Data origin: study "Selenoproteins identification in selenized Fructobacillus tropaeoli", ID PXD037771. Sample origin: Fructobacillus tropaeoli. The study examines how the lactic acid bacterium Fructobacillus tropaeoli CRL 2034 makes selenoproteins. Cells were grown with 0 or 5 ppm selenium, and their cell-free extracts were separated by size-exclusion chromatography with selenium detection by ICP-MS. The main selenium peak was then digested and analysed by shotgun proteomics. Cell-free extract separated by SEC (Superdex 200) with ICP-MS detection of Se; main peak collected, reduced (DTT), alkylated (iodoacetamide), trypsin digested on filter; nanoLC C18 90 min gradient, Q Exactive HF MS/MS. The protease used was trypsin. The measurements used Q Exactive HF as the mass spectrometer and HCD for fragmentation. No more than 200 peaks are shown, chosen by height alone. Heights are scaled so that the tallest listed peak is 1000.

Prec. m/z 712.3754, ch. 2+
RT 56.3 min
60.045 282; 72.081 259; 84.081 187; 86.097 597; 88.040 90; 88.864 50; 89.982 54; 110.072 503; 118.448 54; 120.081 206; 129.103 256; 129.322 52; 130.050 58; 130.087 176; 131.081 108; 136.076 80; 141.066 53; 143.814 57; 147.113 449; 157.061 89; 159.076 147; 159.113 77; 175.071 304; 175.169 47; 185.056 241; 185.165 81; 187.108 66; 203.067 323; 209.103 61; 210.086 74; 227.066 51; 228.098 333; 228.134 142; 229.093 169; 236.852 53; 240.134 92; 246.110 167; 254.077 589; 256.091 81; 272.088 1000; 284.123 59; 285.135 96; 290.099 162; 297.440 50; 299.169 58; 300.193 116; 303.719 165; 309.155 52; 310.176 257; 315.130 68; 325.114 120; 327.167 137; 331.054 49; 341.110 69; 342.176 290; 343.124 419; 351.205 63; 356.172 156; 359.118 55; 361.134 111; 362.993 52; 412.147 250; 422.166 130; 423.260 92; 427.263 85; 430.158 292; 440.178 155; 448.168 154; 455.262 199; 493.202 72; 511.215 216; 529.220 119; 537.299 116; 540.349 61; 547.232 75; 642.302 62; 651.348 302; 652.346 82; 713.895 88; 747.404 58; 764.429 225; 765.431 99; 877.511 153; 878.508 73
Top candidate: DSSASVILNNLYK [99%]
PTMs: none
Formula: C62H102N16O22
Precursor mass error: +0.6 ppm
Share of listed intensity explained: 66%
Bond coverage: 11 of 12
Organism: Fructobacillus tropaeoli
Observed mass: 1422.736 Da
Stretches of unproven order: D1-S2
Assignments: 147.113 [y1 +K] | 310.176 [y2 +Y] | 423.260 [y3 +L] | 537.299 [y4 +N] | 651.348 [y5 +N] | 764.429 [y6 +L] | 877.511 [y7 +I] | 203.067 [b2 +DS] | 290.099 [b3 +S] | 361.134 [b4 +A] | 448.168 [b5 +S] | 547.232 [b6 +V] | 129.103 [y1-H2O] | 130.087 [y1-NH3] | 747.404 [y6-NH3] | 185.056 [b2-H2O] | 272.088 [b3-H2O] | 343.124 [b4-H2O] | 430.158 [b5-H2O] | 529.220 [b6-H2O] | 642.302 [b7-H2O] | 88.040 [a1] | 175.071 [a2] | 131.081 [int SA-CO] | 141.066 [int SA-H2O] | 159.076 [int SA] | 159.113 [int SV-CO] | 187.108 [int SV] | 228.098 [int SSA-H2O] | 228.134 [int LN] | 229.093 [int NN] | 246.110 [int SSA] | 300.193 [int SVI] | 342.176 [int LNN] | 455.262 [int ILNN] | 60.045 [imm S] | 72.081 [imm V] | 84.081 [imm K-NH3] | 86.097 [imm L/I] | 136.076 [imm Y] | 652.346 [y5 13C] | 765.431 [y6 13C] | 878.508 [y7 13C]